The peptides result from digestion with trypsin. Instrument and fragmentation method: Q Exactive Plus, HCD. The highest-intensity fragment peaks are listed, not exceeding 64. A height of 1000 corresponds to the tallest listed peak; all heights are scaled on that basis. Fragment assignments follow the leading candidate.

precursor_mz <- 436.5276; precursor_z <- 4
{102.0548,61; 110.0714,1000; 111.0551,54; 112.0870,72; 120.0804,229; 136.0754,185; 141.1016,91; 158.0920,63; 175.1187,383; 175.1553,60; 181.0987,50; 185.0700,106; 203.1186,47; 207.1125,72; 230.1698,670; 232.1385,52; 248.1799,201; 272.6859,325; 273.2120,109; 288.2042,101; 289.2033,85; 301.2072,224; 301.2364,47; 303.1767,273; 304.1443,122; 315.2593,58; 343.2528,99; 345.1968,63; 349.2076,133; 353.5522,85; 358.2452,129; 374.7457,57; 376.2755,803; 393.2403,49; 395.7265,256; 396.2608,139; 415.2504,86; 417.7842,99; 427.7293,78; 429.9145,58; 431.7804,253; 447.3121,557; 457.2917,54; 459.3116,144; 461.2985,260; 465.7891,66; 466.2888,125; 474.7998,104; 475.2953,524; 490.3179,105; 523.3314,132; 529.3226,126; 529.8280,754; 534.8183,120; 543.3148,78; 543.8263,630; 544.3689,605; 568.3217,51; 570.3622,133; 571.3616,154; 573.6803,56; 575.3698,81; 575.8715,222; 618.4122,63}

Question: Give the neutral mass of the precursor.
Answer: The neutral mass is 1742.081 Da, from (m/z − 1.00728) × 4.

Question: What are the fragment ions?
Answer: y1 (376.2755); y2 (447.3121); y3 (544.3689); y3^2+ (272.6859); b2^2+ (358.2452); b3^2+ (431.7804); b4^2+ (475.2953); b5^2+ (543.8263); b4-H2O^2+ (466.2888); b5-H2O^2+ (534.8183); immonium H (110.0714); immonium F (120.0804); tag ion (230.1698)

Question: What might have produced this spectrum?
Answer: (tmt)-K(tmt)QFSHIPAK(tmt), firm

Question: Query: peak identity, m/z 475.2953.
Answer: Ion b4^2+ is the peak at m/z 475.2953: the first 4 residues (KQFS), charge 2+.

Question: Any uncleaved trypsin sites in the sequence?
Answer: 1 missed, following K1.